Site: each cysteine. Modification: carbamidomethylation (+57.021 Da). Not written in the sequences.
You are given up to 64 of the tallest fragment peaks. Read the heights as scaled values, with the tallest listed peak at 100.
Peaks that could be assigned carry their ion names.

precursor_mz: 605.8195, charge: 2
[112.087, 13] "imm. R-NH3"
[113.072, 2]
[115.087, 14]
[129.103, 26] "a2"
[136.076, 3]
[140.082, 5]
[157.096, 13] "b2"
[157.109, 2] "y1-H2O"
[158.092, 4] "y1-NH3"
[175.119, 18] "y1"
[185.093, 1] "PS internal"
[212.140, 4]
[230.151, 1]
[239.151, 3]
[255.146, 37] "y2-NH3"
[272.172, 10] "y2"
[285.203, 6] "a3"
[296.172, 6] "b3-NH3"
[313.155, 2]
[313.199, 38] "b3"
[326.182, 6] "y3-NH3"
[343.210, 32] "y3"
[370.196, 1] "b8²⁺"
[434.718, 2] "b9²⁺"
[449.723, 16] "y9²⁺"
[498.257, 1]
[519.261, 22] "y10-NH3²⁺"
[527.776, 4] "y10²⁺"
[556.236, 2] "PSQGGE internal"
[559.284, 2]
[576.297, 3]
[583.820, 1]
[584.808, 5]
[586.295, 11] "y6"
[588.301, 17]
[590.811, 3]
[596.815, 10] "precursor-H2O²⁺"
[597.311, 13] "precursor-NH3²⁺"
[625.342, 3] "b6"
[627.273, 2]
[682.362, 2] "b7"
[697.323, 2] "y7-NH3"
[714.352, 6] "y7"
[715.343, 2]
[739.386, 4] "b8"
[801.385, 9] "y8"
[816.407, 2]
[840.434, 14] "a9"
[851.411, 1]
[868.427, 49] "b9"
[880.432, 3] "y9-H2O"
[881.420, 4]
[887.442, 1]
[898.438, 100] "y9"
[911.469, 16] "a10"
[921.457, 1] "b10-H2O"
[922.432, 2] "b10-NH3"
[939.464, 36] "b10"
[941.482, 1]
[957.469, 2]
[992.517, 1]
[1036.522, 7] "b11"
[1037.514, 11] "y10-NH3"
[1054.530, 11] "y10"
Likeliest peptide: GVRPSQGGEAPR, probability 99%
Mods: none
Calculated monoisotopic mass: 1209.6214 Da
Error: +2.5 ppm
Protein's organism: Homo sapiens
Neutral mass: 1209.624 Da
Termini: one end was not made by the enzyme
Order taken from the database: G1-V2

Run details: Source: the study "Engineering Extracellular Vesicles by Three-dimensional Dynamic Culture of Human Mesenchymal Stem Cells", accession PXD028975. Organism: Homo sapiens. The digest was prepared with trypsin. Source instrument: Q Exactive HF.